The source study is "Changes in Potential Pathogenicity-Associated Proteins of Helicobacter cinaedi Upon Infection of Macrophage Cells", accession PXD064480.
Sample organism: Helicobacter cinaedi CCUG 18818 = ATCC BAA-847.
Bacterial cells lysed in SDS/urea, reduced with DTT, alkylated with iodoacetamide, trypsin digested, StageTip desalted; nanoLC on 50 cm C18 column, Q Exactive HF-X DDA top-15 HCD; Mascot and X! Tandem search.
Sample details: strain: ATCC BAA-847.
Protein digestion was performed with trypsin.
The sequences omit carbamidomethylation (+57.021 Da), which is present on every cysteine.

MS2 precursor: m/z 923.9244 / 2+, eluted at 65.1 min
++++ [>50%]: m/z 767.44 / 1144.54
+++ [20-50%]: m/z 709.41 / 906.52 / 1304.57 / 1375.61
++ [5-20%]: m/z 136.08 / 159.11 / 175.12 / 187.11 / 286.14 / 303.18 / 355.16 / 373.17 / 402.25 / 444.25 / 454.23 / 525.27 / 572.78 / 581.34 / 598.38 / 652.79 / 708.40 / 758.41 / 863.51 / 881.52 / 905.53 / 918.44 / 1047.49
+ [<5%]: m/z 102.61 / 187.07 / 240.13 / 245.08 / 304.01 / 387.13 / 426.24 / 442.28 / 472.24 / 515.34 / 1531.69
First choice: SVEGVACPECGGEIVQR, near certain, 99%
Formula: C74H123N23O28S2
Calculated monoisotopic mass: 1845.8349 Da
Cleavages seen: 12 of 16
Organism: Helicobacter cinaedi
Observed mass: 1845.834 Da
Residues whose order the peaks leave open: S1-V2, G11-I14
Ion assignments: 159.11 is a2, 175.12 is y1, 187.07 is internal-EG, 187.11 is b2, 286.14 is internal-VEG, 303.18 is y2, 355.16 is b4-H2O, 373.17 is b4, 387.13 is internal-CPE, 402.25 is y3, 454.23 is b5-H2O, 472.24 is b5, 525.27 is b6-H2O, 572.78 is y10 2+, 652.79 is y11 2+, 758.41 is y7, 918.44 is y8, 1047.49 is y9, 1144.54 is y10, 1304.57 is y11, 1375.61 is y12, 1531.69 is y14